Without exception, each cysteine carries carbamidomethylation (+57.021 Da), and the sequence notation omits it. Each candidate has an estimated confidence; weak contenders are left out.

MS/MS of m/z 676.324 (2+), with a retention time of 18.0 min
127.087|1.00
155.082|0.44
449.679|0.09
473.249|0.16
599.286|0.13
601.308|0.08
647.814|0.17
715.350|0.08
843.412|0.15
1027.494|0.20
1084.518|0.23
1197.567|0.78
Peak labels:
y4	473.249
y6	601.308
y7	715.350
y9	843.412
y11	1027.494
y12	1084.518
y13	1197.567
y13(2+)	599.286
y14(2+)	647.814
b2	155.082
a2	127.087
Proposed peptides: {"GPP[Oxidation]GPSGANGAP[Oxidation]GQR": "likely, 75%"}

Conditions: Sample from Equus caballus. Conditions of this sample: material: synovial fluid; extract: ProteoMiner depleted. The protein sample was treated with trypsin for digestion. Instrument for these spectra: Q Exactive.